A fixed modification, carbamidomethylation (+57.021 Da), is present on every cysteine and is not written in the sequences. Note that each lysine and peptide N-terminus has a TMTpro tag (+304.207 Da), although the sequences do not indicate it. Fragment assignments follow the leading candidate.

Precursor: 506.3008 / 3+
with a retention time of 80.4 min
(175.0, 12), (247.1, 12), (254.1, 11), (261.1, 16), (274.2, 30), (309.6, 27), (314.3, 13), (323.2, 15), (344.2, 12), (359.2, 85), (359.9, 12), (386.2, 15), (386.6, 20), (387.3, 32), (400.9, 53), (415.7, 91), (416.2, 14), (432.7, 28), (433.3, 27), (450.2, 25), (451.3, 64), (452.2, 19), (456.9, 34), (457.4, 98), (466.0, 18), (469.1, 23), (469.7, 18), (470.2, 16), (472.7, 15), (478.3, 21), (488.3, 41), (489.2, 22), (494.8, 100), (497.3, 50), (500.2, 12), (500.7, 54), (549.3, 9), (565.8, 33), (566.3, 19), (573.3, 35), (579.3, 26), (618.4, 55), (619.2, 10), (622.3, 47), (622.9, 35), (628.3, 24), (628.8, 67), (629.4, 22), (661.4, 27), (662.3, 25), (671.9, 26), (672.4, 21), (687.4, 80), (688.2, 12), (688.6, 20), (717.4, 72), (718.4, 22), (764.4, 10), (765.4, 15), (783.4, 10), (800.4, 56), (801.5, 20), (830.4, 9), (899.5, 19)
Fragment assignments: 175.0 = y(1) +R, 274.2 = y(2) +V, 387.3 = y(3) +I, 573.3 = y(4) +W, 687.4 = y(5) +N, 344.2 = y(5) 2+, 800.4 = y(6) +I, 400.9 = y(6) 2+, 899.5 = y(7) +V, 450.2 = y(7) 2+, 433.3 = b(1) +Q, 618.4 = b(3) +GQ, 717.4 = b(4) +V, 415.7 = b(5) 2+ +I, 472.7 = b(6) 2+ +N, 565.8 = b(7) 2+ +W, 622.3 = b(8) 2+ +I, 671.9 = b(9) 2+ +V, 783.4 = y(6)-NH3, 500.7 = p-H2O 3+, 619.2 = b(3) isotope, 688.2 = y(5) isotope, 718.4 = b(4) isotope, 801.5 = y(6) isotope
Peptide: QGQVINWIVR
Match confidence: high, 99%
Competing matches: n/a
Precursor error: -2.7 ppm
Intensity explained: 43%
Bonds covered: 8 of 9
Taxon: Streptomyces formicae
Precursor neutral mass: 1515.881 Da

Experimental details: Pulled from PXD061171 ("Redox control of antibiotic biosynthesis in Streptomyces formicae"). Sample species: Streptomyces formicae. The protease used was trypsin. MS instrument: Orbitrap Eclipse | fragmentation: CID. Fragment m/z values are accurate only to about 0.5.